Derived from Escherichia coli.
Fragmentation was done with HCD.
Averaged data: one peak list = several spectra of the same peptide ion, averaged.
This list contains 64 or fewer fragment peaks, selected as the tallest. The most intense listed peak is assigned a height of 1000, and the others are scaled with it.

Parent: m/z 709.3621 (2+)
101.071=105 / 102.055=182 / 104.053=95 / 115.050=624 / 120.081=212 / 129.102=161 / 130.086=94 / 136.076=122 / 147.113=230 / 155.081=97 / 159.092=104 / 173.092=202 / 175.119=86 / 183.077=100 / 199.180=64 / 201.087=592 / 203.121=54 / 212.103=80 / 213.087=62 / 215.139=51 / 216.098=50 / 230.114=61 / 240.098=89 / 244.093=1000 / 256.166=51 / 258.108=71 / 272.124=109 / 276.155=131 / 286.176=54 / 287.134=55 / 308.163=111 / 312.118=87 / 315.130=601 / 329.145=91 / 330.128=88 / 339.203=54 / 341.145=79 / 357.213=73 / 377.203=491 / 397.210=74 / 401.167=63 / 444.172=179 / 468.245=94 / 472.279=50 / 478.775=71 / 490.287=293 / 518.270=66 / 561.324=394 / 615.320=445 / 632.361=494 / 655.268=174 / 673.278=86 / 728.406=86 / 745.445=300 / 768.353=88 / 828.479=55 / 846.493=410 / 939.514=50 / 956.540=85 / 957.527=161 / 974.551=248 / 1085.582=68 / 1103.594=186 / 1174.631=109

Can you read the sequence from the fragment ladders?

With a charge of 2+, the precursor at m/z 709.3621 amounts to 1416.710 Da as a neutral molecule.

y series read C-terminus first; origin at water plus a proton (19.018):
y1 147.113: +128.095 = K
y2 276.155: +129.042 = E
y3 377.203: +101.048 = T
y4 490.287: +113.084 = L/I
y5 561.324: +71.037 = A
y6 632.361: +71.037 = A
y7 745.445: +113.084 = L/I
y8 846.493: +101.048 = T
y9 974.551: +128.058 = Q
y10 1103.594: +129.043 = E
y11 1174.631: +71.037 = A
MH+ - last y ion: 243.09 = perhaps D + Q, or E + N, or G + W (order unknown)

The b ladder begins at 1.007 (a proton) and is read from the N-terminus:
b 115.050: +114.043 = a mass that would fit N, or G + G
b 244.093: +129.043 = E
b 315.130: +71.037 = A
b 444.172: +129.042 = E
b 673.278: +229.106 = perhaps Q + T (order unknown)

These steps get as far as <gap 114.043>EAEQTLAALTEK, leaving the gaps open. Read L as L or I.

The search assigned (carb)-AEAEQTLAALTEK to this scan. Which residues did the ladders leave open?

114.043 = (carb)-A (calculated 114.043)
The peptide's calculated mass is 1416.710 Da.

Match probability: 99%
Annotation: {"y1": 147.11, "y2": 276.16, "y3": 377.20, "y4": 490.29, "y5": 561.32, "y6": 632.36, "y7": 745.45, "y8": 846.49, "y9": 974.55, "y10": 1103.59, "y11": 1174.63, "b1": 115.05, "b2": 244.09, "b3": 315.13, "b4": 444.17, "b6": 673.28, "y1-H2O": 129.10, "y1-NH3": 130.09, "y4-H2O": 472.28, "y8-H2O": 828.48, "y9-H2O": 956.54, "y9-NH3": 957.53, "y9-H2O++": 478.78, "y10-H2O": 1085.58, "b6-H2O": 655.27, "b7-H2O": 768.35, "a2": 216.10, "a3": 287.13, "internal-EA-CO": 173.09, "internal-EA-H2O": 183.08, "internal-EA": 201.09, "internal-QT-H2O": 212.10, "internal-TL": 215.14, "internal-QT": 230.11, "internal-EQ-H2O": 240.10, "internal-LAA": 256.17, "internal-EQ": 258.11, "internal-TLA": 286.18, "internal-EAE-H2O": 312.12, "internal-AEQ": 329.15, "internal-EAE": 330.13, "internal-TLAA": 357.21, "immonium Q": 101.07, "immonium E": 102.06}